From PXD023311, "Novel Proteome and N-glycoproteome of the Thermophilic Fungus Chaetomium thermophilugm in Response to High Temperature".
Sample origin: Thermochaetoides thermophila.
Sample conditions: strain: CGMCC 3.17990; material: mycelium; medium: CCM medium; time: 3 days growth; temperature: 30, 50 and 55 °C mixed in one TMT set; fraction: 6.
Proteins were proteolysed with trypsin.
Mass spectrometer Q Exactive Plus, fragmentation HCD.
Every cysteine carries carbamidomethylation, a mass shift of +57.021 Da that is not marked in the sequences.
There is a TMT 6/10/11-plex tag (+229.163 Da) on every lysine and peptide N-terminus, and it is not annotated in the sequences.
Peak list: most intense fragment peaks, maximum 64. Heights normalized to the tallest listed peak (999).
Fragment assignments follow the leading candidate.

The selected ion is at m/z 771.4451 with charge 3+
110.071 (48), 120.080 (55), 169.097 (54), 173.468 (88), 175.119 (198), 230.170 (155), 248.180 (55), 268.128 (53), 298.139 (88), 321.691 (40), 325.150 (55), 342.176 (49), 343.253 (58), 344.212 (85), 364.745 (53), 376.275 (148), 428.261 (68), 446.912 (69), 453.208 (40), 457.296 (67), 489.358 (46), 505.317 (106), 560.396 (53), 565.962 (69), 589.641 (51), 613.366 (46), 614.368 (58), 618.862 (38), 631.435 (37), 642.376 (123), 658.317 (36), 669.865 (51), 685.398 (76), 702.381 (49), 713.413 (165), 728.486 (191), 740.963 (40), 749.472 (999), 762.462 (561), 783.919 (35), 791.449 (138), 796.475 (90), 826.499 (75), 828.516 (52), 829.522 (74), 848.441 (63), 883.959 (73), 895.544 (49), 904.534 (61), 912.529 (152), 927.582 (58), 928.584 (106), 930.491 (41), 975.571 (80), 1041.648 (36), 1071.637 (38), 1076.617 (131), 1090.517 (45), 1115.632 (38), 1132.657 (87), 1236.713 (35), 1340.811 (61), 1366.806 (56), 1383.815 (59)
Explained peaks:
376.275 → y1 +K
505.317 → y2 +E
642.376 → y3 +H
321.691 → y3^2+
713.413 → y4 +A
826.499 → y5 +I
1236.713 → y9
618.862 → y9^2+
343.253 → b1 +I
791.449 → b5
904.534 → b6 +L
975.571 → b7 +A
1076.617 → b8 +T
298.139 → internal PAE
110.071 → H immonium
230.170 → whole tag
Likeliest peptide: IYGIDLATPAELIAHEK
Confidence: 99%
Modified residues: only the fixed ones
Theoretical neutral mass: 2311.3193 Da
Error: -2.5 ppm
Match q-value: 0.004
Protein match: Amidophosphoribosyltransferase (CTHT_0062440, G0SE51)
Taxon: Chaetomium thermophilum
Neutral mass: 2311.313 Da
Termini: one end was not made by the enzyme
Order not fixed by the main ion series: Y2-D5, P9-L12